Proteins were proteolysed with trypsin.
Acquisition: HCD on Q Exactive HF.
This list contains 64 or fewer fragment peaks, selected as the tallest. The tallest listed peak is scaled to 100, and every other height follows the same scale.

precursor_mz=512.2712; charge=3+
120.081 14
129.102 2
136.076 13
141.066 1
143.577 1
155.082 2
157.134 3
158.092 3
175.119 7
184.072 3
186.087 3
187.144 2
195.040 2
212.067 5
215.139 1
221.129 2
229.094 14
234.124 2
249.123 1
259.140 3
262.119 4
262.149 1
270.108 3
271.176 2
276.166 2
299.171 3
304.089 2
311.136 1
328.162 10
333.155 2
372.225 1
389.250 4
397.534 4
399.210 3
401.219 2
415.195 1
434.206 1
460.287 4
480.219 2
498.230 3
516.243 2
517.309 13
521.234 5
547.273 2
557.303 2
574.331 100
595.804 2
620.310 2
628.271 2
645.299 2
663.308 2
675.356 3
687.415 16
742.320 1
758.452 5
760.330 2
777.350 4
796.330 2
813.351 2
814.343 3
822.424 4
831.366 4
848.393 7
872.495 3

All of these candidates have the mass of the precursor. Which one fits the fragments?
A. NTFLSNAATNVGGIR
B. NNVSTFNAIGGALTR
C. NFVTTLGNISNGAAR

B fits best.

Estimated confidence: firm, 99%
Interpreted peaks: 120.081 is imm. F, 158.092 is y1-NH3, 175.119 is y1, 186.087 is int. NA, 187.144 is int. LT-CO, 212.067 is b2-NH3, 215.139 is int. LT, 221.129 is int. TF-CO, 229.094 is b2, 234.124 is int. FN-CO, 249.123 is int. TF, 259.140 is y2-NH3, 262.119 is int. FN, 276.166 is y2, 299.171 is int. NAI, 311.136 is b3-NH3, 328.162 is b3, 333.155 is int. FNA, 372.225 is y3-NH3, 389.250 is y3, 415.195 is b4, 434.206 is int. TFNA, 460.287 is y4, 498.230 is b5-H2O, 516.243 is b5, 517.309 is y5, 557.303 is y6-NH3, 574.331 is y6, 645.299 is b6-H2O, 663.308 is b6, 687.415 is y7, 758.452 is y8, 760.330 is b7-NH3, 777.350 is b7, 831.366 is b8-NH3, 848.393 is b8, 872.495 is y9